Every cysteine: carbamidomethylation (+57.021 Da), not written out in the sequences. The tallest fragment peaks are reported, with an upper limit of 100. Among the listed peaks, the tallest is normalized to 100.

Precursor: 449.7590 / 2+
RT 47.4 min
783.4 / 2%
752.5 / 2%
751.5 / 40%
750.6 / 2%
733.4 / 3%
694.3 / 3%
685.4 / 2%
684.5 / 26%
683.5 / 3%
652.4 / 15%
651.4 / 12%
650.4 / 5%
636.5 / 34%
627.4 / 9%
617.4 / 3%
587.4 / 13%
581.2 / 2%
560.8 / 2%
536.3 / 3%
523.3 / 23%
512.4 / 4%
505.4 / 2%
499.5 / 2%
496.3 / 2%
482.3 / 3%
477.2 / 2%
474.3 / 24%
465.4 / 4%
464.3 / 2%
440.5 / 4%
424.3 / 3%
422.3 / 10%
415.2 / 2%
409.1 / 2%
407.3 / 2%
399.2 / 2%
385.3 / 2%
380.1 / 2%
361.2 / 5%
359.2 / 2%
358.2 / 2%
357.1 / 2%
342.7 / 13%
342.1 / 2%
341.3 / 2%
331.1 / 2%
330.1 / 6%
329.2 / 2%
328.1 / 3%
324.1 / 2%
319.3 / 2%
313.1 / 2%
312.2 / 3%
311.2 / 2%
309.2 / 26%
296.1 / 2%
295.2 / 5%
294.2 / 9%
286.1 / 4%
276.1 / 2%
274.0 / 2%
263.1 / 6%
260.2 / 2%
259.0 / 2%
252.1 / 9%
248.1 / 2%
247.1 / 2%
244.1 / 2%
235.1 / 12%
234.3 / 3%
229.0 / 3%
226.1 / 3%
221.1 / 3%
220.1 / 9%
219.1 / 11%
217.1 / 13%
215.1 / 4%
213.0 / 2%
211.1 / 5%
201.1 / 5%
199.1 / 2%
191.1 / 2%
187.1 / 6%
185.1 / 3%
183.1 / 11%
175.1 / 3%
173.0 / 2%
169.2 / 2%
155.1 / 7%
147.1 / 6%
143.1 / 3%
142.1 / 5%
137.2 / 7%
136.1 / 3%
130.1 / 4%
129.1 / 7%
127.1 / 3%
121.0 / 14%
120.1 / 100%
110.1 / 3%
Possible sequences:
1) FDITIGPK[+8.0142] - 99%
Chemical formula: C36[13C]6H67N7[15N]2O12; Monoisotopic mass: 897.5051 Da; Intensity explained: 26%; Cleavages seen: 7 of 7; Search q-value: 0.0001; Protein: AP-3 complex subunit mu-1 (AP3M1, Q9Y2T2); Organism: Homo sapiens; Neutral mass: 897.503 Da
What each peak is:
  155.1 y1
  252.1 y2
  309.2 y3
  422.3 y4
  523.3 y5
  636.5 y6
  751.5 y7
  263.1 b2
  477.2 b4
  505.4 y5-H2O
  733.4 y7-H2O
  358.2 b3-H2O
  235.1 a2
  752.5 y7 isotope

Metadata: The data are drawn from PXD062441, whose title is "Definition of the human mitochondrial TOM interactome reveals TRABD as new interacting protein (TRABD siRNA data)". Derived from Homo sapiens. Experimental condition: strain: HEK293 Flp-In T-REx; material: whole cell lysate; medium: SILAC DMEM high glucose with 10% dialyzed FBS; time: 72 h after siRNA transfection; silac mix: TRABD siRNA versus non-targeting siRNA. Digest: trypsin. Peptides were fragmented with HCD and the spectra were recorded on Orbitrap Ascend. Fragment tolerance: 0.5 m/z.